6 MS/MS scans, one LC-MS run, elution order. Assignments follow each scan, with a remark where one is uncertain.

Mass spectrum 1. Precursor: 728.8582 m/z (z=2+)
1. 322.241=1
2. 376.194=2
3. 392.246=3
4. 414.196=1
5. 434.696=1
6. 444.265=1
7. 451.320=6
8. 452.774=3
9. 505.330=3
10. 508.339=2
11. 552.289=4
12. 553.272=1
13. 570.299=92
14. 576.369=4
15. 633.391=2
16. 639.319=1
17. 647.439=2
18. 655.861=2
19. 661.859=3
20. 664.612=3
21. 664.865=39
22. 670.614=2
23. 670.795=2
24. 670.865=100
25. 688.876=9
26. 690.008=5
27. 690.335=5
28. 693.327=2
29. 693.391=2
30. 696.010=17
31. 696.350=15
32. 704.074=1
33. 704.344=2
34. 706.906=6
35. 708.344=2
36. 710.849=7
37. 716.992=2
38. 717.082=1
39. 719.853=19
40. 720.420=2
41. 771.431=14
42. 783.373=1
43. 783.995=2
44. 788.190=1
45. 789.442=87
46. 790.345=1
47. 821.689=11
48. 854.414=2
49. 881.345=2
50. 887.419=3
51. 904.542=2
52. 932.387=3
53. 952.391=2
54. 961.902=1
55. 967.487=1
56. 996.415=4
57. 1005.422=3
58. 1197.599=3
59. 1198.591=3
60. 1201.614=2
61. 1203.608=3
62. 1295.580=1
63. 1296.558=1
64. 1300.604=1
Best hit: [TMTpro]-SLAGSS[Phospho]PPGSGR
Est. probability: 0.99
Share of listed intensity explained: 44%
Taxon: Mus musculus
Precursor neutral mass: 1455.702 Da
Matched peaks:
y4	376.194
b1	392.246
b2	505.330
y6-H2O	552.289
y6-NH3	553.272
y6	570.299
b3	576.369
b4	633.391
y7-H3PO4	639.319
parent-H2O++	719.853
b5	720.420
y9-H3PO4	783.373
b6-H3PO4	789.442
y10-H3PO4	854.414
y9	881.345
b6	887.419
y10	952.391
y11-H3PO4	967.487

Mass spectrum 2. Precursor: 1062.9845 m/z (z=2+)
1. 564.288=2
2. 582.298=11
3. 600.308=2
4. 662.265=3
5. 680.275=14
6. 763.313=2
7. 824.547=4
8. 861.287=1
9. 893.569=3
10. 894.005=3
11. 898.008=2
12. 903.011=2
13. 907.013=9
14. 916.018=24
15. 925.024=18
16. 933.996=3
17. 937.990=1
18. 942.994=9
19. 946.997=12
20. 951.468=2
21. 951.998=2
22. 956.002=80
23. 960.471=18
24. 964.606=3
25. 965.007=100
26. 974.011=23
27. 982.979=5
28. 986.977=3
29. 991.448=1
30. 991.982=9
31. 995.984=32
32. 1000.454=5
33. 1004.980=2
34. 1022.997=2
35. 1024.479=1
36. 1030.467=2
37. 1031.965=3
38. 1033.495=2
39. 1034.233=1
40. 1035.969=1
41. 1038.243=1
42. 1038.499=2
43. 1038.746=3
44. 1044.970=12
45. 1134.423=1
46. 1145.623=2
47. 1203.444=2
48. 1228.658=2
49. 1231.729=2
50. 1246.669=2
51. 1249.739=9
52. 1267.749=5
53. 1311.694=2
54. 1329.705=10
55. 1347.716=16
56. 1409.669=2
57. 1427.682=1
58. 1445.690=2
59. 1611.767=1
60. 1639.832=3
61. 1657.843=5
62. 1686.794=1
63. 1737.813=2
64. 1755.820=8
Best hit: [TMTpro]-SK[TMTpro]S[Phospho]ATTT[Phospho]PSGS[Phospho]PR
Est. probability: 0.85
Close rivals: [TMTpro]-SK[TMTpro]S[Phospho]ATTT[Phospho]PS[Phospho]GSPR - 0.05
Share of listed intensity explained: 15%
Taxon: Mus musculus
Precursor neutral mass: 2123.954 Da
Matched peaks, taking the likeliest candidate:
y6-H3PO4	582.298
y6-H2O	662.265
y6	680.275
y7-H3PO4	763.313
b2	824.547
y7	861.287
b3-H3PO4	893.569
b4-H3PO4	964.606
y10	1134.423
b5-H2O	1145.623
y11-H3PO4	1203.444
b6-H2O	1246.669
b7-H3PO4	1347.716
b7-H2O	1427.682
b7	1445.690
b9-H2O	1611.767
b10	1686.794
b11-H3PO4	1755.820

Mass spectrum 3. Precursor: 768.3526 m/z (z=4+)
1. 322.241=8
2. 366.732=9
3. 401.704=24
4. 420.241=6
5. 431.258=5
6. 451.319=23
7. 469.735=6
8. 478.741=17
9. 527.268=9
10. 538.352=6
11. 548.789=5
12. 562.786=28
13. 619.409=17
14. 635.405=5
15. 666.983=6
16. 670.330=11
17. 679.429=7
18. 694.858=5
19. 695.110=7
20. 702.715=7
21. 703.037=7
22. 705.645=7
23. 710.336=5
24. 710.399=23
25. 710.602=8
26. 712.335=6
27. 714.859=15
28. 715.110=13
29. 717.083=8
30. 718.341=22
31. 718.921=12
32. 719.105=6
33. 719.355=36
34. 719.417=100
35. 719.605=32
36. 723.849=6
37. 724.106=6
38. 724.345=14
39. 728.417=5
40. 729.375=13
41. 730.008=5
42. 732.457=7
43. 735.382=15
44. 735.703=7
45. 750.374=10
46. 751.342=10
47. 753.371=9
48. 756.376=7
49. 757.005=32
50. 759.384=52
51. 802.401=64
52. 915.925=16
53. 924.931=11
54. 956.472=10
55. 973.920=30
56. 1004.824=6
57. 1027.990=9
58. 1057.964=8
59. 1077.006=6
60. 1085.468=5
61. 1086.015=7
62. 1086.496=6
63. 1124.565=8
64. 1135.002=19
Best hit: [TMTpro]-HSASDPGPAPVVNSS[Phospho]S[Phospho]RSSS[Phospho]PAK[TMTpro]
Est. probability: 0.10
Close rivals: [TMTpro]-HSASDPGPAPVVNS[Phospho]S[Phospho]SRSSS[Phospho]PAK[TMTpro] - 0.10; [TMTpro]-HSASDPGPAPVVNS[Phospho]SS[Phospho]RSSS[Phospho]PAK[TMTpro] - 0.05; [TMTpro]-HSASDPGPAPVVNSSSRS[Phospho]S[Phospho]S[Phospho]PAK[TMTpro] - 0.05; something unlisted - 0.70
Precursor neutral mass: 3069.381 Da
Matched peaks, taking the likeliest candidate:
b5++	401.704
y1	451.319
b7-H2O++	469.735
b7++	478.741
b8++	527.268
b9++	562.786
y3	619.409
y16+++	705.645
y18+++	757.005
b5	802.401
y14-H3PO4++	924.931
b7	956.472
y14++	973.920
y16++	1057.964
y18-H3PO4++	1086.015
b9	1124.565
y18++	1135.002

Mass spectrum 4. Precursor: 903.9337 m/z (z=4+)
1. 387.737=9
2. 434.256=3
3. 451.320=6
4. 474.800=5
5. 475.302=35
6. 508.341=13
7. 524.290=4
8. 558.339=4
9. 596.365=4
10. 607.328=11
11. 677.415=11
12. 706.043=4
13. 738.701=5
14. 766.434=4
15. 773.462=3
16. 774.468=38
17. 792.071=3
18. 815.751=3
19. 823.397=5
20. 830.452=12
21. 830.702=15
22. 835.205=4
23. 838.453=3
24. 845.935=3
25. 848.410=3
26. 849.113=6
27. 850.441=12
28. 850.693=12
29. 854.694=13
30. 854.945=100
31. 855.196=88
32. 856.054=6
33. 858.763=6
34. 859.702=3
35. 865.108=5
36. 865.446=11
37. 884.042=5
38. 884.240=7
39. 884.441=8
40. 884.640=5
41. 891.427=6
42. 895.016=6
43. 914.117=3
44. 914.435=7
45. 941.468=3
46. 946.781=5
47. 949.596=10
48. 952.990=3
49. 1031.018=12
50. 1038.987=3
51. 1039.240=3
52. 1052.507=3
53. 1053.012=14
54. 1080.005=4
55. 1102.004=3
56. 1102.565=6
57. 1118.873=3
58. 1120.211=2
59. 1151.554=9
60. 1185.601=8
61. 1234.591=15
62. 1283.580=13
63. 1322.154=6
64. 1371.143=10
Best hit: [TMTpro]-EK[TMTpro]T[Phospho]PS[Phospho]PK[TMTpro]EEDEEAES[Phospho]PPEK[TMTpro]
Est. probability: 0.99
Share of listed intensity explained: 32%
Taxon: Mus musculus
Precursor neutral mass: 3611.706 Da
Matched peaks:
y4++	387.737
b1	434.256
y1	451.320
b3-H3PO4++	475.302
b3++	524.290
b5-H3PO4++	607.328
y3	677.415
b10+++	738.701
y4	774.468
b13+++	848.410
y16+++	856.054
b14+++	891.427
y5	941.468
b3-H3PO4	949.596
y6-H2O	1052.507
y14-H3PO4++	1102.565
y14++	1151.554
y16-H3PO4++	1234.591
y16++	1283.580
b15-H3PO4++	1371.143

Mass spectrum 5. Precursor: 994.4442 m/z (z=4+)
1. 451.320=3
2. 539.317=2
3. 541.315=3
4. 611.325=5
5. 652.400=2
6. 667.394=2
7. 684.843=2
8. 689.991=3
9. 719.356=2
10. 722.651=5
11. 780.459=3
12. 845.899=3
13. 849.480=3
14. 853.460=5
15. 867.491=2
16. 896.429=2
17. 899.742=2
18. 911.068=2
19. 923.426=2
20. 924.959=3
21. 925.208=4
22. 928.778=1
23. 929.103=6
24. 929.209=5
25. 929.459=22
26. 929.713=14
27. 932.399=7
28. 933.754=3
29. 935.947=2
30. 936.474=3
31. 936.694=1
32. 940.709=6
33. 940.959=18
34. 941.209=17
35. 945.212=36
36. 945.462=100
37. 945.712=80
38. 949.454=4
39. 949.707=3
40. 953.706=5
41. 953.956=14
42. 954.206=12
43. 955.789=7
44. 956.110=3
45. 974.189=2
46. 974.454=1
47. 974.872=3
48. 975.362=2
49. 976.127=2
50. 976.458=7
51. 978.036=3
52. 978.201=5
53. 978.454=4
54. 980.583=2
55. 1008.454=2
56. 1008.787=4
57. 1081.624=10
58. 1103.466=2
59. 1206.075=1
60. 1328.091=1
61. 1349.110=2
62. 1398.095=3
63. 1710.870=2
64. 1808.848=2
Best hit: [TMTpro]-AYLQSITPQGYS[Phospho]DSEERES[Phospho]M[Oxidation]PRDGESEK[TMTpro] picked at isotope +1
Est. probability: 0.45
Close rivals: [TMTpro]-AYLQSITPQGYS[Phospho]DS[Phospho]EERESM[Oxidation]PRDGESEK[TMTpro] picked at isotope +1 - 0.15; [TMTpro]-AYLQSITPQGYSDS[Phospho]EERES[Phospho]M[Oxidation]PRDGESEK[TMTpro] picked at isotope +1 - 0.15; [TMTpro]-AYLQSITPQGY[Phospho]SDSEERES[Phospho]M[Oxidation]PRDGESEK[TMTpro] picked at isotope +1 - 0.05; something unlisted - 0.20
Taxon: Mus musculus
Precursor neutral mass: 3973.748 Da (M+1 peak)
Matched peaks, taking the likeliest candidate:
y1	451.320
b2	539.317
y8++	611.325
b3	652.400
y3	667.394
y9++	684.843
y10-H3PO4++	719.356
y15+++	722.651
b4	780.459
b5-H2O	849.480
y5	853.460
b5	867.491
parent-CH4SO++++	978.201
parent-CH4SO++++ isotope	978.454
b6	980.583
b7	1081.624
b20-H3PO4++	1328.091
y21-H3PO4++	1398.095
b13-H3PO4	1710.870
b13	1808.848

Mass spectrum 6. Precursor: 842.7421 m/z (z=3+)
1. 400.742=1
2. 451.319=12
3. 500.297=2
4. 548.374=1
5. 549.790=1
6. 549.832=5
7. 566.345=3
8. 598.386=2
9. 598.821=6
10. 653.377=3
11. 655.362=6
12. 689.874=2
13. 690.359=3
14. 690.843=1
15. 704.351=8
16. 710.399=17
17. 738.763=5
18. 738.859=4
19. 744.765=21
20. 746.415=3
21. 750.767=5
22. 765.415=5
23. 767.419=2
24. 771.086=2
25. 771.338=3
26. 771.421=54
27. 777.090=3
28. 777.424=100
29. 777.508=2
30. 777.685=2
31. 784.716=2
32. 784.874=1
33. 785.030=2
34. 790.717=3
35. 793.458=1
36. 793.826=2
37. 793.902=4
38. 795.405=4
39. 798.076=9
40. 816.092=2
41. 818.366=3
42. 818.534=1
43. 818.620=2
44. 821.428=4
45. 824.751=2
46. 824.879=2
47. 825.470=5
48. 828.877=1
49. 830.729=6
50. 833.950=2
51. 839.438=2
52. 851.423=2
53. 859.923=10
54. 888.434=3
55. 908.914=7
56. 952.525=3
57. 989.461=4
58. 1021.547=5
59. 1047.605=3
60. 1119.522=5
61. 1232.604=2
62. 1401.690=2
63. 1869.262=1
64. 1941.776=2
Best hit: [TMTpro]-LISRS[Phospho]S[Phospho]SVLS[Phospho]LEGSDK[TMTpro]
Est. probability: 0.20
Close rivals: [TMTpro]-LISRSS[Phospho]S[Phospho]VLS[Phospho]LEGSDK[TMTpro] - 0.20; [TMTpro]-LISRS[Phospho]SS[Phospho]VLS[Phospho]LEGSDK[TMTpro] - 0.15; [TMTpro]-LIS[Phospho]RSS[Phospho]SVLS[Phospho]LEGSDK[TMTpro] - 0.15; something unlisted - 0.30
Precursor neutral mass: 2525.204 Da
Matched peaks, taking the likeliest candidate:
y1	451.319
y2	566.345
b8-H3PO4++	598.821
y3	653.377
b9-H3PO4++	655.362
b9++	704.351
y4	710.399
b10-H3PO4++	738.859
b11-H3PO4++	795.405
y5-H2O	821.428
y5	839.438
b12-H3PO4++	859.923
b13-H3PO4++	888.434
b12++	908.914
y6	952.525
b15-H3PO4++	989.461
y7-H3PO4	1021.547
y7	1119.522
y8	1232.604
y10-NH3	1401.690

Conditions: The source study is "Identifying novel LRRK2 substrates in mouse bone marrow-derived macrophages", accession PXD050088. Sample source (organism): Mus musculus. Experimental condition: material: bone marrow-derived macrophages. Protease for the digest: trypsin. MS/MS on Orbitrap Eclipse, fragmentation by CID.